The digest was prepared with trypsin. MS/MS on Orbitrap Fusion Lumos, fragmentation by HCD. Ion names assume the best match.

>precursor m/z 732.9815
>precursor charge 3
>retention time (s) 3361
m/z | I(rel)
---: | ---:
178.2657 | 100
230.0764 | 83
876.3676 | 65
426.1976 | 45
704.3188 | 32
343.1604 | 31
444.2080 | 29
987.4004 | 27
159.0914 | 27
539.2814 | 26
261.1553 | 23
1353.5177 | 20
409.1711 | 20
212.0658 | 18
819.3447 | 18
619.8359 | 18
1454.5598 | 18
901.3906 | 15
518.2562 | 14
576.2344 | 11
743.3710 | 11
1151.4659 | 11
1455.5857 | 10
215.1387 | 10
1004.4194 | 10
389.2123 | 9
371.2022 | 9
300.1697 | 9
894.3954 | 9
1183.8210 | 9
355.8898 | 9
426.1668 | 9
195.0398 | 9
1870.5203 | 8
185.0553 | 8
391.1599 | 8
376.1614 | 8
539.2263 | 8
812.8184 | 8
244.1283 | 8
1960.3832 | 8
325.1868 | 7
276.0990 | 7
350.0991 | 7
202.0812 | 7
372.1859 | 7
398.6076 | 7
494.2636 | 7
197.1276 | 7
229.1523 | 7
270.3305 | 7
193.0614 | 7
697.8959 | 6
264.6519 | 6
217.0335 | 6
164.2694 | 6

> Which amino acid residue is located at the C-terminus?
Lysine (K)

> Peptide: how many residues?
19 residues.

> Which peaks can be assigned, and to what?
230.08 b2, 876.37 y8, 426.20 b4-H2O, 704.32 y6, 343.16 b3, 444.21 b4, 987.40 y9-NH3, 159.09 imm. W, 539.28 b5-H2O, 261.16 y2, 1353.52 y12, 212.07 b2-H2O, 819.34 y7, 1454.56 y13, 518.26 y4, 576.23 y10++, 743.37 b6, 1151.47 y10, 215.14 internal LT, 1004.42 y9, 389.21 y3, 371.20 y3-H2O, 300.17 internal LW, 244.13 y2-NH3, 276.10 internal M(ox)Q, 350.10 internal SDM(ox), 202.08 a2, 372.19 y3-NH3, 197.13 internal LT-H2O

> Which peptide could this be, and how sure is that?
{"DNLTLWTSDM(ox)QGDGEEQNK": "99%"}

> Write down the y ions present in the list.
y2, y3, y4, y6, y7, y8, y9, y10, y12 and y13.

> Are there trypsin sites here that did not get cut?
Zero.

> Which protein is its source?
14-3-3 protein epsilon (YWHAE, A0A096P296, Papio anubis), residues 226 to 244.